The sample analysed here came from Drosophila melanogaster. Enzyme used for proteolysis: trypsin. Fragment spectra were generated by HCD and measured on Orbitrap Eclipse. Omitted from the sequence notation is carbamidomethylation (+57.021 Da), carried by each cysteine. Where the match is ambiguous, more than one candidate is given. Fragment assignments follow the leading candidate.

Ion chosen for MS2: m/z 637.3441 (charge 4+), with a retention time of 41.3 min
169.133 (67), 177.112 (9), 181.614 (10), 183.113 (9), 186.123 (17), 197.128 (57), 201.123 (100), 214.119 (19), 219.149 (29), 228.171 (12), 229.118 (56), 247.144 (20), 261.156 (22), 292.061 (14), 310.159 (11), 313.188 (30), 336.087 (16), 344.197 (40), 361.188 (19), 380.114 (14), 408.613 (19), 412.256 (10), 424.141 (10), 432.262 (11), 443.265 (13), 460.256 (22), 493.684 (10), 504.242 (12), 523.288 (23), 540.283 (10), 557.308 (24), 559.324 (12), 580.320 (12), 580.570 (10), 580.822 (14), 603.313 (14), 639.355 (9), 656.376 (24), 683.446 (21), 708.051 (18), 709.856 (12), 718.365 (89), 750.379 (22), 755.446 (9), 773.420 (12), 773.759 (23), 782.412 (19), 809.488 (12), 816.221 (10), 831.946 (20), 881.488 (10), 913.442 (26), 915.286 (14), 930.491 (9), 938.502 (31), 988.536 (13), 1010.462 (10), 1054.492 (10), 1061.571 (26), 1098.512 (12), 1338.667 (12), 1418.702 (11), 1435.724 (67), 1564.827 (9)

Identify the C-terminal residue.
K, that is, lysine.

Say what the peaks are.
* 201.12 = a2
* 718.37 = y12++
* 169.13 = internal PV-CO
* 1435.72 = y12
* 197.13 = internal PV
* 229.12 = b2
* 344.20 = internal PVF
* 938.50 = y16++
* 313.19 = internal VNV
* 219.15 = internal VF-CO
* 913.44 = y7
* 1061.57 = y18++
* 557.31 = internal PVFVN
* 656.38 = internal PVFVNV
* 523.29 = internal PPAEK
* 773.76 = y20+++ iso1
* 460.26 = internal VFVN
* 261.16 = y2
* 750.38 = y6
* 831.95 = y14++
* 247.14 = internal VF
* 214.12 = internal VN
* 361.19 = internal FVN
* 782.41 = y13++
* 708.05 = y18+++
* 186.12 = internal VN-CO
* 580.82 = y20++++ iso2
* 603.31 = y5
* 443.27 = internal PVFV
* 773.42 = y20+++
* 580.32 = y20++++
* 709.86 = y12-NH3++
* 1338.67 = y11
* 504.24 = y4
* 228.17 = internal VK
* 1418.70 = y12-NH3
* 580.57 = y20++++ iso1
* 881.49 = y15++
* 412.26 = internal VNVV

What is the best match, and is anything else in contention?
VEPVFVNVVKPPAEKYFVNENK [very high]